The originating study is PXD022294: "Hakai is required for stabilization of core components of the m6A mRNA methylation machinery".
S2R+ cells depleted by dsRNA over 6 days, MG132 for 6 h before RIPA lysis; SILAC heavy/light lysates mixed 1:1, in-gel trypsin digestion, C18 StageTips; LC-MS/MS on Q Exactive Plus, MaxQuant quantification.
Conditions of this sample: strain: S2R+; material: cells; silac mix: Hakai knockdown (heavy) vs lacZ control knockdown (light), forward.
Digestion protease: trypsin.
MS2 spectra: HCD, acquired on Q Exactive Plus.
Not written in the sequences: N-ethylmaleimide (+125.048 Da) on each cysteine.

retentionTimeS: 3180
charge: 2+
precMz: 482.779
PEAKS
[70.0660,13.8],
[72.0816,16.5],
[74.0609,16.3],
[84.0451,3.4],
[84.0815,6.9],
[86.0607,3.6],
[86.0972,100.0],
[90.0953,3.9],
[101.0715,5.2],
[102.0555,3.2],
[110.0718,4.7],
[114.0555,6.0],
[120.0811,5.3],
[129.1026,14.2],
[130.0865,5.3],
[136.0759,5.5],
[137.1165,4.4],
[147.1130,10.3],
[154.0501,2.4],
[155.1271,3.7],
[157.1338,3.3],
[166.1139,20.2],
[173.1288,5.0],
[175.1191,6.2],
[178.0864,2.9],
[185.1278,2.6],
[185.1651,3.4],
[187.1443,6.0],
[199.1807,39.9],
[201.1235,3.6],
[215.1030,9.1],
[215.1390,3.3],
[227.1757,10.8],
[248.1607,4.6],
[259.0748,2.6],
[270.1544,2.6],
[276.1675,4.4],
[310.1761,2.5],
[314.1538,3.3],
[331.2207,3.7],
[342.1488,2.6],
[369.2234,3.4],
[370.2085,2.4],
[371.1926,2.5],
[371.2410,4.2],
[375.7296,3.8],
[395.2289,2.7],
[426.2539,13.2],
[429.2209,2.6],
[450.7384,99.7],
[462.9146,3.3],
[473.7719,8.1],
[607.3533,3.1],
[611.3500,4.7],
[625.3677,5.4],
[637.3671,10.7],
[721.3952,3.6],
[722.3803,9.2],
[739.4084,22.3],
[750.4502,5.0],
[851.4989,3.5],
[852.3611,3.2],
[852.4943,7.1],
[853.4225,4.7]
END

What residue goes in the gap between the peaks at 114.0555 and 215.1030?
A difference of 101.0475 is observed; it matches threonine (T), residue mass 101.0477.

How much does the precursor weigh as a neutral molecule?
963.543 Da [(m/z − 1.00728) × 2].

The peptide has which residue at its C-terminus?
Lysine, i.e. K.

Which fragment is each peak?
ion	m/z
y1 +K	147.1130
y2 +T	248.1607
y3 +F	395.2289
y5 +NK	637.3671
y6 +L	750.4502
y6(2+)	375.7296
y7 +T	851.4989
y7(2+)	426.2539
b1 +(ac)-A	114.0555
b2 +T	215.1030
y1-18	129.1026
y1-17	130.0865
b3-18	310.1761
a1	86.0607
parent-18(2+)	473.7719
imm(T)	74.0609
imm(K-17)	84.0815
imm(L/I)	86.0972
imm(F)	120.0811

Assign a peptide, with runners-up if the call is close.
(ac)-ATLNKFTK
Conf.: 0.99

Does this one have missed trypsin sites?
Missed sites: 1, after K5.

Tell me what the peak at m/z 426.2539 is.
Peak at m/z 426.2539, assigned y7(2+): the last 7 residues (TLNKFTK), charge 2+.